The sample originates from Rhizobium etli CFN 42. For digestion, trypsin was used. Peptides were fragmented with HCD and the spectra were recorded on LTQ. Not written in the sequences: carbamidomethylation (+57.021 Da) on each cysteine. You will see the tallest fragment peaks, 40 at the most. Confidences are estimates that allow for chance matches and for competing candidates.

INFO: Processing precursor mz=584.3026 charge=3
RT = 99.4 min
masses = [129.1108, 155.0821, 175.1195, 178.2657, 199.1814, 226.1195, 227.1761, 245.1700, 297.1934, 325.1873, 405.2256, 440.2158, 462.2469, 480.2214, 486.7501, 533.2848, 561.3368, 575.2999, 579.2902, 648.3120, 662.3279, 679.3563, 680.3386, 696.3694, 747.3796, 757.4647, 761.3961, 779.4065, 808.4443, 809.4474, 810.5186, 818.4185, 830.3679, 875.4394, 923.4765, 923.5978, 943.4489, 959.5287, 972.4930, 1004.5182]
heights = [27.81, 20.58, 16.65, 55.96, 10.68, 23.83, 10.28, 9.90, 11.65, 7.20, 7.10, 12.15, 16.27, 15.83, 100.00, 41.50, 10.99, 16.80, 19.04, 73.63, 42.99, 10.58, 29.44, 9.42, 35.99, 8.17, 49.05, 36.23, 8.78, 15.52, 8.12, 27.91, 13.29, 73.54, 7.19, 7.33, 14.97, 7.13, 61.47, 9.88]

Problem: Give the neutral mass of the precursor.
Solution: Result 1749.886 Da; calc: (m/z − 1.00728) × 3.

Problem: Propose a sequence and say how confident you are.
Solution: SSPHAVTVPGAVDAWTR (prob. 0.99)

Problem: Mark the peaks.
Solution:
155.08,internal PG
175.12,y1
226.12,internal PGA
325.19,internal VPGA
405.23,internal PHAV
440.22,internal PGAVD
462.25,y3
480.22,b5
486.75,y9++
533.28,y4
579.29,b6
648.31,y5
662.33,b7-H2O
680.34,b7
747.38,y6
761.40,b8-H2O
779.41,b8
818.42,y7
875.44,y8
972.49,y9
1004.52,b11

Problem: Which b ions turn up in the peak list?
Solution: b5, b6, b7, b8 and b11.

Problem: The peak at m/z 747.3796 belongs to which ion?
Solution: m/z 747.3796 is y6: the last 6 residues (VDAWTR), charge 1+.

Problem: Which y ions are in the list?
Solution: y1, y3, y4, y5, y6, y7, y8 and y9.